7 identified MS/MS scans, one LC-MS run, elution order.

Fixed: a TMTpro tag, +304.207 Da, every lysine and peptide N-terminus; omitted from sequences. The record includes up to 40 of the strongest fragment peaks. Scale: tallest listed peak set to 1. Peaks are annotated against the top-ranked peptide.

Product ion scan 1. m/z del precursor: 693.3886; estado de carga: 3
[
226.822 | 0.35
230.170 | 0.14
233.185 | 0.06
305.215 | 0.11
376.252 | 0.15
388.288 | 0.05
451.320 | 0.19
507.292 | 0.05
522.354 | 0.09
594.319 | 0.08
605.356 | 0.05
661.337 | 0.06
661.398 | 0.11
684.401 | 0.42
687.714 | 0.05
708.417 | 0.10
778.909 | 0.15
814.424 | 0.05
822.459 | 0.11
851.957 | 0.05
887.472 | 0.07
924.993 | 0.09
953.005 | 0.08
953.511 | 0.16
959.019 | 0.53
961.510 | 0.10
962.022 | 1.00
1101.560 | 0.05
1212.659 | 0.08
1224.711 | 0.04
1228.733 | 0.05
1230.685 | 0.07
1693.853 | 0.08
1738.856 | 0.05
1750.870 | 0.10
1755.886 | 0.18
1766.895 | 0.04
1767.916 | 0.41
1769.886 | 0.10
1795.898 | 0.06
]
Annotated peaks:
451.320,y1
522.354,y2
708.417,y4
822.459,y5
851.957,y10++
376.252,b1
507.292,b2
778.909,b9++
814.424,b10++
684.401,y7-H2O++
687.714,parent-NH3+++
305.215,cleaved tag
Hits:
1. AMGEMKNGEAK - very high
Theoretical neutral mass: 2077.1482 Da
Precursor mass error: -2.0 ppm
Explained intensity: 26%
Measured neutral mass: 2077.144 Da

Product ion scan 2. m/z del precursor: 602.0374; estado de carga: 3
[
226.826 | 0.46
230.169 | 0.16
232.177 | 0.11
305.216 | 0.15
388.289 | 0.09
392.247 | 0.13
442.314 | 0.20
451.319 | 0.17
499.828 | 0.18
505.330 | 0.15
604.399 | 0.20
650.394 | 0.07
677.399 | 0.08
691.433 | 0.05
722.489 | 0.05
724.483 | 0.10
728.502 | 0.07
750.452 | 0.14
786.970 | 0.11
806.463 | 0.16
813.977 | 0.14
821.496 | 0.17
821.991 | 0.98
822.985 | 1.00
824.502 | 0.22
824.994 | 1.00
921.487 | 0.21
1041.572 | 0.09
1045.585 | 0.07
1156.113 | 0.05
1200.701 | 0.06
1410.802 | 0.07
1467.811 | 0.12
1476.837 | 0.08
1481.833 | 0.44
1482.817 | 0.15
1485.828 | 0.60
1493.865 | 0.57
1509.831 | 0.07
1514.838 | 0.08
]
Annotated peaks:
451.319,y1
442.314,y2++
499.828,y3++
1200.701,y5
650.394,y6++
392.247,b1
505.330,b2
604.399,b3
691.433,b4
806.463,b5
921.487,b6
677.399,b7++
305.216,cleaved tag
Hits:
1. SLVSDDKK - very high
Theoretical neutral mass: 1803.0923 Da
Precursor mass error: -1.1 ppm
Explained intensity: 20%
Measured neutral mass: 1803.090 Da

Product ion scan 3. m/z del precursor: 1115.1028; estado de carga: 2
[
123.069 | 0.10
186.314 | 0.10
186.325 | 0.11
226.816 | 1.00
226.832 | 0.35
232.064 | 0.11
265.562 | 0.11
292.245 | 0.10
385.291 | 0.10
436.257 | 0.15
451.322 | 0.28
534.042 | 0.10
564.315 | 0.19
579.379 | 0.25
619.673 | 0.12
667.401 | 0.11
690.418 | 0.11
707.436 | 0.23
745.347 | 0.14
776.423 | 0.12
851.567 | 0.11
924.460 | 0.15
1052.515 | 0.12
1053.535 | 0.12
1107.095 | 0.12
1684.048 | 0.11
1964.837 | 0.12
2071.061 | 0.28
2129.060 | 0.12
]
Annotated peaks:
451.322,y1
579.379,y2
707.436,y3
436.257,b1
564.315,b2
924.460,b5
1052.515,b6
690.418,y3-NH3
Hits:
1. MQTQMQTQQIQQK - very high
Theoretical neutral mass: 2228.1903 Da
Precursor mass error: +0.4 ppm
Explained intensity: 29%
Measured neutral mass: 2228.191 Da

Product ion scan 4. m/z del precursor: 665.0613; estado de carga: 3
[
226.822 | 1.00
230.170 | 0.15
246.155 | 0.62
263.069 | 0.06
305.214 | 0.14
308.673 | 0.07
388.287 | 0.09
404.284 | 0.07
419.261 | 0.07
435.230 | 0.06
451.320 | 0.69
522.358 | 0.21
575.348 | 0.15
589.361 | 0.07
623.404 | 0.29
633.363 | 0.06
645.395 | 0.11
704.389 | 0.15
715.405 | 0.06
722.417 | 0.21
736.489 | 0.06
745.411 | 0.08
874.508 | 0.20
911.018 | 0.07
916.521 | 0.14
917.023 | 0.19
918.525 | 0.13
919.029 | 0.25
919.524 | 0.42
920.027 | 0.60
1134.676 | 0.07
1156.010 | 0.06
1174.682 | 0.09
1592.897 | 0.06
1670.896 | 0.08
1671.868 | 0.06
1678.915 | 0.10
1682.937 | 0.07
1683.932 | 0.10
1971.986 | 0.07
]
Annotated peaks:
246.155,y2
715.405,y7
645.395,y10++
419.261,b1
589.361,b3
704.389,b4
874.508,b12++
305.214,cleaved tag
Hits:
1. NAVDAAKALGIDAR - high
Theoretical neutral mass: 1992.1613 Da
Precursor mass error: +0.4 ppm
Explained intensity: 20%
Measured neutral mass: 1992.162 Da

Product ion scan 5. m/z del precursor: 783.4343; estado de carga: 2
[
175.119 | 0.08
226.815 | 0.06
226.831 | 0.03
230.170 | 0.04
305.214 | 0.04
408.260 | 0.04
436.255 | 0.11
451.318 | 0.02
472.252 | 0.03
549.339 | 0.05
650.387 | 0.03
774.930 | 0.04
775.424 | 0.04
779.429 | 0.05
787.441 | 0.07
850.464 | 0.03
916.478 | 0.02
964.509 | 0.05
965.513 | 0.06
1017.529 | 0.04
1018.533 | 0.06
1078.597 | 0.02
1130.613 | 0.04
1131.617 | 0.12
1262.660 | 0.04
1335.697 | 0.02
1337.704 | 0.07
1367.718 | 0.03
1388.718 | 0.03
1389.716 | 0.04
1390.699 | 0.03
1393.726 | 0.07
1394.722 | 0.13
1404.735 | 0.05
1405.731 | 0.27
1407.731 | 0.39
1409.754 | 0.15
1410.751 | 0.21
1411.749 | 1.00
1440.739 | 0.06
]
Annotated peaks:
175.119,y1
787.441,y7
916.478,y8
1017.529,y9
1130.613,y10
436.255,b1
549.339,b2
650.387,b3
779.429,b4
850.464,b5
964.509,b6
472.252,y4-NH3
408.260,a1
305.214,cleaved tag
965.513,b6 iso1
Hits:
1. MLTEANLNSLR - very high
Theoretical neutral mass: 1564.8568 Da
Precursor mass error: -1.7 ppm
Explained intensity: 20%
Measured neutral mass: 1564.854 Da

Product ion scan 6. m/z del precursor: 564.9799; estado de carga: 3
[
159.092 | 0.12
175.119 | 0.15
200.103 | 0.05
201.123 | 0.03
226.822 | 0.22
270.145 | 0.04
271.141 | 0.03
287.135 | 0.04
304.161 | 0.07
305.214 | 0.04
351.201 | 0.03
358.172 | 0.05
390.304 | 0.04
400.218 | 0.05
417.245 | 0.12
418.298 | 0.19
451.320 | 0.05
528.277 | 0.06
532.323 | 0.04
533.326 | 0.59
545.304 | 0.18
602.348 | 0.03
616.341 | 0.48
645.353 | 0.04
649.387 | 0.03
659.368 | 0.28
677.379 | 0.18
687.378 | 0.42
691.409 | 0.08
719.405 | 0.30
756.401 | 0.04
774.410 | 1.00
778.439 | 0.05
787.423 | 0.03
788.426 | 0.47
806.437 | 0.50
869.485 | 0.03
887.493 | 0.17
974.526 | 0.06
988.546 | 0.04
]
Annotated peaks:
175.119,y1
304.161,y2
417.245,y3
545.304,y4
616.341,y5
687.378,y6
774.410,y7
887.493,y8
974.526,y9
418.298,b1
533.326,b2
719.405,b3
806.437,b4
287.135,y2-NH3
400.218,y3-NH3
528.277,y4-NH3
756.401,y7-H2O
869.485,y8-H2O
788.426,b4-H2O
988.546,b6-H2O
390.304,a1
691.409,a3
778.439,a4
200.103,int. AQ
201.123,int. SL
271.141,int. AAQ
358.172,int. SAAQ
159.092,imm(W)
305.214,cleaved tag
Hits:
1. IDWSLSAAQLER - very high
Theoretical neutral mass: 1691.9167 Da
Precursor mass error: +0.7 ppm
Explained intensity: 85%
Measured neutral mass: 1691.918 Da

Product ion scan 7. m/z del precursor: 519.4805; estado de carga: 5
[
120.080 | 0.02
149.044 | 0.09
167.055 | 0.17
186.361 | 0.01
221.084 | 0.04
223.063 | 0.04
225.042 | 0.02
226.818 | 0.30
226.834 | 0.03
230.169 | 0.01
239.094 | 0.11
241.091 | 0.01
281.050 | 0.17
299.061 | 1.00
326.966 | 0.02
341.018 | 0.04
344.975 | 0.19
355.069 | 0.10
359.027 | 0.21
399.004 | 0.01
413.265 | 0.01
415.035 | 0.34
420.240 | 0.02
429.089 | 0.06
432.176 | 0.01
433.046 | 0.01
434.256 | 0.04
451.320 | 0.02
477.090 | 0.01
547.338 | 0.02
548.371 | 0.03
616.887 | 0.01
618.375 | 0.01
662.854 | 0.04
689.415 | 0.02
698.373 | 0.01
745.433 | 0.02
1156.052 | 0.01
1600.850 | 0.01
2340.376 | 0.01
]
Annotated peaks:
451.320,y1
662.854,y9++
698.373,y10++
434.256,b1
547.338,b2
618.375,b3
689.415,b4
120.080,imm(F)
Hits:
1. ELAAFSQFASDLDDATRK - high
Theoretical neutral mass: 2592.3681 Da
Precursor mass error: -0.8 ppm
Explained intensity: 5%
Measured neutral mass: 2592.366 Da

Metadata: Digest: trypsin. Spectrometer: Orbitrap Fusion Lumos.